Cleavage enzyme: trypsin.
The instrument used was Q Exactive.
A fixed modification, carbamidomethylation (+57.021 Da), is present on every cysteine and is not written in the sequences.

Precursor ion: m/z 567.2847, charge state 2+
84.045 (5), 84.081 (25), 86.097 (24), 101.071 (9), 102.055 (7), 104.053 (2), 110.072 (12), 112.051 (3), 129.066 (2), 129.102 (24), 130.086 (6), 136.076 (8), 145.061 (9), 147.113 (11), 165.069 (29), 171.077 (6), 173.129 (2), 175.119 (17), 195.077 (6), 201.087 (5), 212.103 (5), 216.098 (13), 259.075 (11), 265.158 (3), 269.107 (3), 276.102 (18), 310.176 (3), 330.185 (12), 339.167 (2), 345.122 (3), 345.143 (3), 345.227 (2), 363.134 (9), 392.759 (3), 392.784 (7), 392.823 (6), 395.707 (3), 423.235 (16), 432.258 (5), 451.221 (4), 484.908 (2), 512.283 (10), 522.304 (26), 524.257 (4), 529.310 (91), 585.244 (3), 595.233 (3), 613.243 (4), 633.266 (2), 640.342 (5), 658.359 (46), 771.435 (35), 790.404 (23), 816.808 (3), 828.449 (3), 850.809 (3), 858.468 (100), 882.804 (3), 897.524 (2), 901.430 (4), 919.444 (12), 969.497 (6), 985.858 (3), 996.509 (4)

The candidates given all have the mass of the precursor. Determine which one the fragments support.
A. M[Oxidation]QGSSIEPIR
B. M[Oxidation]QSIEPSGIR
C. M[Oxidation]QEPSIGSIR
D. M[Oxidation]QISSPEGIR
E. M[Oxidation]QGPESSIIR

B

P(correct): 0.99
Annotated peaks:
84.05,imm E-18
86.10,imm L/I
101.07,imm Q
102.06,imm E
104.05,imm M
175.12,y1
212.10,b2-64
259.08,b2-17
265.16,y5(2+)
276.10,b2
345.12,b3-18
345.23,y3
363.13,b3
432.26,y4
512.28,y5-17
529.31,y5
640.34,y6-18
658.36,y6
771.44,y7
858.47,y8
969.50,y9-17
Probably co-isolated: SGAEMHVFTR/2 at m/z 567.77, with b2 145.06, b3 216.10, b4 345.14, y3 423.24, y4 522.30, b6 613.24, y6 790.40, y7 919.44